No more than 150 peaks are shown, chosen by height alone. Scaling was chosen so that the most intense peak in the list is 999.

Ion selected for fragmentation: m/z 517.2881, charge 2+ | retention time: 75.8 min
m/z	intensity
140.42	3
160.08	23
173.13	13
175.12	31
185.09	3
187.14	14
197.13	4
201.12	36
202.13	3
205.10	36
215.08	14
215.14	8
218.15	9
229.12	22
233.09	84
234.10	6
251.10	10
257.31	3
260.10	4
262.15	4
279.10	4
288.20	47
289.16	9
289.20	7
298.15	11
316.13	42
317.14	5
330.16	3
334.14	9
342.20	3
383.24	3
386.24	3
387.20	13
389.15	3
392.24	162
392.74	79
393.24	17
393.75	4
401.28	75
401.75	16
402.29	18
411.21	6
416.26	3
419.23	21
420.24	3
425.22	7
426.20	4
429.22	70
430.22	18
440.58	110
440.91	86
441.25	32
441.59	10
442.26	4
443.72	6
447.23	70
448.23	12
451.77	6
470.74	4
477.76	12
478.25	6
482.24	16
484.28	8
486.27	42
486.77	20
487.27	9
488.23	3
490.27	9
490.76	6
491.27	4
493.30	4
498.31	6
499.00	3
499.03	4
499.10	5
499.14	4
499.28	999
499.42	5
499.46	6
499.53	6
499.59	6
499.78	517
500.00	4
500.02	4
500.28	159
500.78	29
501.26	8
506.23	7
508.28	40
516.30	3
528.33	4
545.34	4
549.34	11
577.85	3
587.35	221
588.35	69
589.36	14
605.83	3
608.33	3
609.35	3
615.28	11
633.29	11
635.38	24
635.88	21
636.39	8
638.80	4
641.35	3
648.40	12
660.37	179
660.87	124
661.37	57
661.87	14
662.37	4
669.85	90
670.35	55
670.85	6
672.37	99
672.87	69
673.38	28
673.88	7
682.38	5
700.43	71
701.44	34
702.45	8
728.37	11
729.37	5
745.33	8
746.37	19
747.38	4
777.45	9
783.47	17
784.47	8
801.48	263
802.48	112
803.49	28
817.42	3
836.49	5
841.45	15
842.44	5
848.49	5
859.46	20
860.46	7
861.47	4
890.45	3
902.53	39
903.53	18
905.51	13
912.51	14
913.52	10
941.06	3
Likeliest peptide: MTTIADLIR
Certainty: 99%
Runners-up: none found
Theoretical neutral mass: 1032.5638 Da
Intensity explained: 36%
Bond coverage: 7 of 8
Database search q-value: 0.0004
Order not shown by the fragments: A5-D6
Peak annotations:
- y1, 175.12
- internal TI-CO, 187.14
- internal TI-H2O, 197.13
- internal DL-CO, 201.12
- internal DL-CO 13C, 202.13
- a2, 205.10
- b2-H2O, 215.08
- internal TI, 215.14
- internal DL, 229.12
- b2, 233.09
- b2 13C, 234.10
- y2, 288.20
- y2 13C, 289.20
- b3-H2O, 316.13
- b3-H2O 13C, 317.14
- b3, 334.14
- internal DLI, 342.20
- y7-H2O²⁺, 392.24
- y7-H2O²⁺ 13C, 392.74
- y7-H2O²⁺ 13C2, 393.24
- y7-H2O²⁺ 13C3, 393.75
- a4, 419.23
- a4 13C, 420.24
- b4-H2O, 429.22
- b4-H2O 13C, 430.22
- b4, 447.23
- b4 13C, 448.23
- y8²⁺, 451.77
- precursor-H2O²⁺, 508.28
- y5, 587.35
- y5 13C, 588.35
- y5 13C2, 589.36
- b6-H2O, 615.28
- b6, 633.29
- y6, 700.43
- y6 13C, 701.44
- b7-H2O, 728.37
- b7-H2O 13C, 729.37
- b7, 746.37
- b7 13C, 747.38
- y7-H2O, 783.47
- y7-H2O 13C, 784.47
- y7, 801.48
- y7 13C, 802.48
- y7 13C2, 803.49
- b8-H2O, 841.45
- b8, 859.46
- b8 13C, 860.46
- b8 13C2, 861.47
- y8, 902.53
- y8 13C, 903.53

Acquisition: For digestion, trypsin was used. The instrument was LTQ Orbitrap Velos, and the fragmentation method was CID.